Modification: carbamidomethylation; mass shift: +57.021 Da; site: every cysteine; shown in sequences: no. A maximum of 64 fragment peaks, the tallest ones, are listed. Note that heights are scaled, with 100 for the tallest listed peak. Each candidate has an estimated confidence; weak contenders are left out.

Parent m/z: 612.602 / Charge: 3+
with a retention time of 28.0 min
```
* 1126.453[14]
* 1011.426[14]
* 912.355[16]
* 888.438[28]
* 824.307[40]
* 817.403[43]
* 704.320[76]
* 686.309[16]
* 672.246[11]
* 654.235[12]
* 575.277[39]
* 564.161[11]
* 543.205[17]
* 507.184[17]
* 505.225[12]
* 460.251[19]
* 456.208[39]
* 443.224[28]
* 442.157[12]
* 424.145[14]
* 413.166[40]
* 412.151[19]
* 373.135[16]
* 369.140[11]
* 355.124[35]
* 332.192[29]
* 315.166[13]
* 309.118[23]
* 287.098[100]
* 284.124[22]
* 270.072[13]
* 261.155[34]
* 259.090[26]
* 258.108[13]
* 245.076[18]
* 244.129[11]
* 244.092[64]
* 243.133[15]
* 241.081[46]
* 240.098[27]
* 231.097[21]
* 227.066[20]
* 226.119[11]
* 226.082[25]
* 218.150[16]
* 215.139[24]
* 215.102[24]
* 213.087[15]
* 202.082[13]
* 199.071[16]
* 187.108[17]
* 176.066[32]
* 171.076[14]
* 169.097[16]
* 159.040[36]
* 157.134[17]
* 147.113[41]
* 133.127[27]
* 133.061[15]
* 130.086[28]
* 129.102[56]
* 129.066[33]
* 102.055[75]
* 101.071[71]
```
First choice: EENSTEEQALEDQNAK selected as M+1 (90%)
Modifications: none | Share of listed intensity explained: 44% | Protein: Something about silencing protein 10 (UTP3, Q9NQZ2) | Residues: 393-408 | Precursor neutral mass: 1834.784 Da (M+1 peak)
Annotated peaks: 147.113: y1, 218.150: y2, 332.192: y3, 460.251: y4, 575.277: y5, 704.320: y6, 817.403: y7, 888.438: y8, 259.090: b2, 373.135: b3, 129.102: y1-H2O, 130.086: y1-NH3, 315.166: y3-NH3, 443.224: y4-NH3, 686.309: y6-H2O, 241.081: b2-H2O, 355.124: b3-H2O, 442.157: b4-H2O, 543.205: b5-H2O, 672.246: b6-H2O, 102.055: a1, 231.097: a2, 101.071: immonium Q

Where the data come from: The sample was obtained from Homo sapiens. Experimental condition: material: T lymphocyte nuclei; extract: TiO2 phosphopeptide enrichment; silac mix: resting vs IL-2 stimulated 5 min. Proteolytic enzyme: trypsin. Fragmentation = HCD.